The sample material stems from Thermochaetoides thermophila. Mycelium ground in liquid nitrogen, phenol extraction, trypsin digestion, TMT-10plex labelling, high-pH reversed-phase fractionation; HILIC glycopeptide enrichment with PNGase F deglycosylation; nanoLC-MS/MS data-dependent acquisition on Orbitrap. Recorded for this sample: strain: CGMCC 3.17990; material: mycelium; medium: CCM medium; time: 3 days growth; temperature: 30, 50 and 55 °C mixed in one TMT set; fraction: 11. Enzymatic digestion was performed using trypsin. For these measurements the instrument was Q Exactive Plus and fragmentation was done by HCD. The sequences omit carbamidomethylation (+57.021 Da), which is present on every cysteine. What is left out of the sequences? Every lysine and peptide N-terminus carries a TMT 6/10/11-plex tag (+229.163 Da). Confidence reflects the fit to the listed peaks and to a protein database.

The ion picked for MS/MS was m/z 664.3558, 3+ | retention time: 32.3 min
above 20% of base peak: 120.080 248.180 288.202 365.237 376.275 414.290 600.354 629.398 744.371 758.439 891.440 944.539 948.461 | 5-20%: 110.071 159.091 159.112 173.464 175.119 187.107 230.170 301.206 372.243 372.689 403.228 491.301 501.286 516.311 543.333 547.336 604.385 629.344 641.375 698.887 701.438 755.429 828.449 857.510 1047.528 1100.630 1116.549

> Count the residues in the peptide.
Length: 16 residues.

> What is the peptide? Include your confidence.
AAEQDFGVSVELIDLR
Confidence in the match: 0.99

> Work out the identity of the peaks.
[(175.119, "y1"), (288.202, "y2"), (403.228, "y3"), (516.311, "y4"), (629.398, "y5"), (758.439, "y6"), (857.510, "y7"), (944.539, "y8"), (1100.630, "y10"), (301.206, "b1"), (372.243, "b2"), (501.286, "b3"), (629.344, "b4"), (744.371, "b5"), (891.440, "b6"), (948.461, "b7"), (1047.528, "b8"), (1116.549, "b9-H2O"), (159.112, "internal VS-CO"), (187.107, "internal VS"), (120.080, "F immonium"), (230.170, "whole tag")]